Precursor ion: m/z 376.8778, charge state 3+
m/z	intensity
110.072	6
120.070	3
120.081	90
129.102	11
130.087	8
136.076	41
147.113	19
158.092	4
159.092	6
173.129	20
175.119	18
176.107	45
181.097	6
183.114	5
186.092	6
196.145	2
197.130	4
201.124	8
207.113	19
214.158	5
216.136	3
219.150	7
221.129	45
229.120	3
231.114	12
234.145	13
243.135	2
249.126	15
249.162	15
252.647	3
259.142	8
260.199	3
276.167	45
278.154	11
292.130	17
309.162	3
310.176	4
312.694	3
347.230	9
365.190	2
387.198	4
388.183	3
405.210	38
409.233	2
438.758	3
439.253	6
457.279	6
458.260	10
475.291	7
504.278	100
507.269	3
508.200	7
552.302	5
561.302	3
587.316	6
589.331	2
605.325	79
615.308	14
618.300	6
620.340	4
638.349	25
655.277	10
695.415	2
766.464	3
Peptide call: AYQAAHNLIK
Assignment confidence: 0.90
Elemental formula: C51H81N15O14
Calculated mass: 1127.6087 Da
Matched intensity: 13%
Backbone bonds with an ion: 5 of 9
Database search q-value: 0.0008
Precursor neutral mass: 1127.612 Da
Stretches of unproven order: A1-Q3, H6-L8
Peak labels:
110.072	6	Imm-H
120.070	3	n/a
120.081	90	n/a
129.102	11	y1-18
130.087	8	y1-17
136.076	41	Imm-Y
147.113	19	y1
158.092	4	n/a
159.092	6	n/a
173.129	20	n/a
175.119	18	n/a
176.107	45	n/a
181.097	6	n/a
183.114	5	n/a
186.092	6	n/a
196.145	2	n/a
197.130	4	n/a
201.124	8	n/a
207.113	19	a2
214.158	5	n/a
216.136	3	n/a
219.150	7	n/a
221.129	45	n/a
229.120	3	n/a
231.114	12	n/a
234.145	13	n/a
243.135	2	n/a
249.126	15	n/a
249.162	15	n/a
252.647	3	n/a
259.142	8	n/a
260.199	3	y2
276.167	45	n/a
278.154	11	n/a
292.130	17	n/a
309.162	3	n/a
310.176	4	n/a
312.694	3	y5^2+
347.230	9	n/a
365.190	2	n/a
387.198	4	n/a
388.183	3	n/a
405.210	38	n/a
409.233	2	n/a
438.758	3	n/a
439.253	6	y8-17^2+
457.279	6	n/a
458.260	10	n/a
475.291	7	n/a
504.278	100	n/a
507.269	3	n/a
508.200	7	n/a
552.302	5	n/a
561.302	3	n/a
587.316	6	n/a
589.331	2	n/a
605.325	79	n/a
615.308	14	n/a
618.300	6	n/a
620.340	4	n/a
638.349	25	n/a
655.277	10	n/a
695.415	2	y6
766.464	3	y7

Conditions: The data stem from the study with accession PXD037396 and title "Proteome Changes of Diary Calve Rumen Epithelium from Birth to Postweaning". Source species: Bos taurus. Sample conditions: strain: Holstein; material: rumen epithelium. The proteins underwent trypsin digestion. These are HCD spectra acquired on Q Exactive HF.